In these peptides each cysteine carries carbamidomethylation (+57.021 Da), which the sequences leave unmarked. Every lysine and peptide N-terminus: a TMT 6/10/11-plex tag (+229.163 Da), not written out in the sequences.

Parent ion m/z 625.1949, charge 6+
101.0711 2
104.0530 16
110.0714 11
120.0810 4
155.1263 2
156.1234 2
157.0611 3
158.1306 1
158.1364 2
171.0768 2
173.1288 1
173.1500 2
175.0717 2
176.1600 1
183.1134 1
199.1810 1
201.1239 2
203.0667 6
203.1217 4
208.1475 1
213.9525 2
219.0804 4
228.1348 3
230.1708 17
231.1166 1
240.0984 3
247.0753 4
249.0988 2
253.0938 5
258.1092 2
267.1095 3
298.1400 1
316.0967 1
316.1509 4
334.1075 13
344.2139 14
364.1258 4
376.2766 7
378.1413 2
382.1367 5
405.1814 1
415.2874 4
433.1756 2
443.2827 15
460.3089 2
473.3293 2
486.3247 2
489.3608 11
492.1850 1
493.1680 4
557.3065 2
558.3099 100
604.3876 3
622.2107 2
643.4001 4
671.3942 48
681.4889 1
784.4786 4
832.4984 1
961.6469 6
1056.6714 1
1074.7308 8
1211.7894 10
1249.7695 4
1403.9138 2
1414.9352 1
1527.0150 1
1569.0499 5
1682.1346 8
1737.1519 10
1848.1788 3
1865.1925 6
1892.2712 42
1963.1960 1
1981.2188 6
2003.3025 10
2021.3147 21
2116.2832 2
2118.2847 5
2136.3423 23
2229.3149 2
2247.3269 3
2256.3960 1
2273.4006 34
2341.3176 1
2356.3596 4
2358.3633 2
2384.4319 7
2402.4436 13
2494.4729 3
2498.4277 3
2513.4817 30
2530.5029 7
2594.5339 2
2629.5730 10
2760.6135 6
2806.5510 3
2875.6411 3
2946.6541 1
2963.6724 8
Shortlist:
* NVDLLSDMVQEHDEPILKHLKDIK, probability 99%
PTMs: only the fixed ones | Formula: C156[13C]16H285N37[15N]4O48S | Precursor mass error: -0.1 ppm | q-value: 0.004 | Taxon: Homo sapiens
Labelled peaks: 101.0711 -> immonium Q; 104.0530 -> immonium M; 110.0714 -> immonium H; 173.1288 -> internal-LS-CO; 175.0717 -> internal-SD-CO; 183.1134 -> internal-LS-H2O; 201.1239 -> internal-LS; 203.0667 -> internal-SD; 203.1217 -> internal-MV-CO; 219.0804 -> internal-DM-CO; 228.1348 -> internal-VQ; 230.1708 -> intact tag; 231.1166 -> internal-MV; 240.0984 -> internal-QE-H2O; 247.0753 -> internal-DM; 249.0988 -> internal-EH-H2O; 253.0938 -> internal-HD; 258.1092 -> internal-QE; 267.1095 -> internal-EH; 298.1400 -> internal-LSD-H2O; 316.0967 -> internal-SDM-H2O; 316.1509 -> internal-LSD; 334.1075 -> internal-SDM; 344.2139 -> b1; 364.1258 -> internal-EHD-H2O; 376.2766 -> y1; 382.1367 -> internal-EHD; 415.2874 -> a2; 433.1756 -> internal-SDMV; 443.2827 -> b2; 489.3608 -> y2; 558.3099 -> b3; 604.3876 -> y3; 643.4001 -> a4; 671.3942 -> b4; 681.4889 -> internal-PILK; 784.4786 -> b5; 961.6469 -> y4; 1074.7308 -> y5; 1211.7894 -> y6; 1569.0499 -> y7; 1682.1346 -> y8; 1892.2712 -> y10; 2003.3025 -> y11-H2O; 2021.3147 -> y11; 2136.3423 -> y12; 2273.4006 -> y13; 2384.4319 -> y14-H2O; 2402.4436 -> y14; 2513.4817 -> y15-NH3; 2530.5029 -> y15; 2629.5730 -> y16; 2760.6135 -> y17; 2875.6411 -> y18

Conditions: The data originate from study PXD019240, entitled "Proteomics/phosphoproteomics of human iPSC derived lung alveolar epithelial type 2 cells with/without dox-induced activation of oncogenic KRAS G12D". The sample was obtained from Homo sapiens. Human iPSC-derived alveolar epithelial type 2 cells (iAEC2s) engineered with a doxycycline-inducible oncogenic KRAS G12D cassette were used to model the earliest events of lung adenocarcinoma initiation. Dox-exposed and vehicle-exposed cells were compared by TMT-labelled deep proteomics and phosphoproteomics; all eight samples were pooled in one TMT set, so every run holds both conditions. Experimental condition: strain: iPSC line with NKX2-1 GFP and SFTPC tdTomato reporters; material: iPSC-derived alveolar epithelial type 2 cells; genotype: doxycycline-inducible KRAS G12D in AAVS1; extract: whole proteome; tmt mix: doxycycline vs vehicle. The digesting enzyme was trypsin. For these measurements the instrument was Q Exactive HF-X. The software merged each recognised isotope cluster into one peak at charge 1.